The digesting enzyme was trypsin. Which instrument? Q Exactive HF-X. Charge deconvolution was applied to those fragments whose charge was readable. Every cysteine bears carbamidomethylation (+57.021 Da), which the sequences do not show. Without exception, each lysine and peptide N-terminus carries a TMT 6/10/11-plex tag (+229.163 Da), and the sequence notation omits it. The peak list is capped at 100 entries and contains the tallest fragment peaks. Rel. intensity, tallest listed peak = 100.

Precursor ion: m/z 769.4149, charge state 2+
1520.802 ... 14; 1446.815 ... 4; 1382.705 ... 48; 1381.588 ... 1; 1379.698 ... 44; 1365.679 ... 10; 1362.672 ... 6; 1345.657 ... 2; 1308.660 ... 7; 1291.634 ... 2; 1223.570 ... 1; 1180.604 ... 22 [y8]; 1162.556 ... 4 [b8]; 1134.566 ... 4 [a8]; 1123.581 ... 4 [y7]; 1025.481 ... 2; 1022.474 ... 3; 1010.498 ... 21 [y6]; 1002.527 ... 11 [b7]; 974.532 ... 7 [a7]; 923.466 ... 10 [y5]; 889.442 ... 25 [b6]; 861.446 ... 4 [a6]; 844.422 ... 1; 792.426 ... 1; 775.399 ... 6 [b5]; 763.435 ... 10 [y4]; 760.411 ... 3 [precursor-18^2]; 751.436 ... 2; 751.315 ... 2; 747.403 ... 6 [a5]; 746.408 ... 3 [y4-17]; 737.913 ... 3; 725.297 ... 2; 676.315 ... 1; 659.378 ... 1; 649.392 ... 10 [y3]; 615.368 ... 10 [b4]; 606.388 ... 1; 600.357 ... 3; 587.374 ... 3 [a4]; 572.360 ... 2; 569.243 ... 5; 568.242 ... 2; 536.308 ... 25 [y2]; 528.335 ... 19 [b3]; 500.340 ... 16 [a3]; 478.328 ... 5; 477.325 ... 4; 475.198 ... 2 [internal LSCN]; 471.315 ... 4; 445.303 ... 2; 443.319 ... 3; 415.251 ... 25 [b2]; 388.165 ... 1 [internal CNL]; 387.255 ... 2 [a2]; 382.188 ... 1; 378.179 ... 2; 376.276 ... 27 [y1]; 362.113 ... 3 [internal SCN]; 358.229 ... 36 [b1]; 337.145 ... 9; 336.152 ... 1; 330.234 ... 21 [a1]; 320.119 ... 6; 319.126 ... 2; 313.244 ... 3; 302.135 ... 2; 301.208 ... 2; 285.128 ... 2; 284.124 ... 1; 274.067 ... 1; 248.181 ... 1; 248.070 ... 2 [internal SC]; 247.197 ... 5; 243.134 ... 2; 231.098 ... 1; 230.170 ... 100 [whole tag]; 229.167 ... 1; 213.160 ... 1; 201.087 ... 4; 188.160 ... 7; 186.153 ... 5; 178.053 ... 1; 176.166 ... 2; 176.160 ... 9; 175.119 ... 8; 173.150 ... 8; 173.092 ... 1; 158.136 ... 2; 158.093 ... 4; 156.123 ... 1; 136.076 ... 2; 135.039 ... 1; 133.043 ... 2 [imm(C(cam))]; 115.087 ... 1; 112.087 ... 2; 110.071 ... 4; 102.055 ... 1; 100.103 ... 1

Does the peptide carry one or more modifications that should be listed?
No modification to report.

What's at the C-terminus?
Lysine [K].

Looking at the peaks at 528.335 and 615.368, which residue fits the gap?
The gap equals 87.033 and corresponds to serine (S), which has a residue mass of 87.032.

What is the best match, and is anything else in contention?
QGLSCNLCK, confident, 99%

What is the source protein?
Diacylglycerol kinase alpha (DGKA, P23743), residues 231 to 239.